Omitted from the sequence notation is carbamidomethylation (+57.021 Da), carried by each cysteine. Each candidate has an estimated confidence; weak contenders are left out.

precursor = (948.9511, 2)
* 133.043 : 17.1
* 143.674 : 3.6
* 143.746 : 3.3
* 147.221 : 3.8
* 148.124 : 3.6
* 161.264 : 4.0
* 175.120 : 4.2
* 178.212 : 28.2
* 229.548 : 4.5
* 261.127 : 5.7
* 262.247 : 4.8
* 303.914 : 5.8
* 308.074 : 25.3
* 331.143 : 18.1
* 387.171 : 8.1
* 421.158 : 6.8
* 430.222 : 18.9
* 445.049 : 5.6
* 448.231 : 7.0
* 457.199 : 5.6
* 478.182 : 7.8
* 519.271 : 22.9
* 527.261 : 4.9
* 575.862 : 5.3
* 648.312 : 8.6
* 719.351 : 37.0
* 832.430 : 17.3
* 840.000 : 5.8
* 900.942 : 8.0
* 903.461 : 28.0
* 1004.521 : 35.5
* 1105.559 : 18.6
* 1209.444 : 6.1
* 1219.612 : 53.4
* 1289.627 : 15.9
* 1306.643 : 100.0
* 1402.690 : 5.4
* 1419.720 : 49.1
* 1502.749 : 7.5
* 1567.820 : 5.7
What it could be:
1) AVCM[+15.9949]LSNTTAIAEAWSR	almost certain
Theoretical neutral mass: 1895.8870 Da; Share of listed intensity explained: 81%; Bond coverage: 13 of 16; Protein match: Tubulin alpha chain (LOC118281144, A0A2H1WFF5); Organism: Spodoptera frugiperda
Fragment ions: [(175.120, "y1"), (448.231, "y3"), (519.271, "y4"), (648.312, "y5"), (719.351, "y6"), (832.430, "y7"), (903.461, "y8"), (1004.521, "y9"), (1105.559, "y10"), (1219.612, "y11"), (1306.643, "y12"), (1419.720, "y13"), (331.143, "b3"), (478.182, "b4"), (430.222, "y3-H2O"), (1289.627, "y12-NH3"), (1402.690, "y13-NH3"), (261.127, "int M[+15.9949]L"), (308.074, "int CM[+15.9949]"), (387.171, "int EAW"), (421.158, "int CM[+15.9949]L"), (133.043, "imm C(cam)")]

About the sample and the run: Species in the dataset: Spodoptera frugiperda and Trichoplusia ni. The sample was digested using trypsin. Charge deconvolution was applied to those fragments whose charge was readable.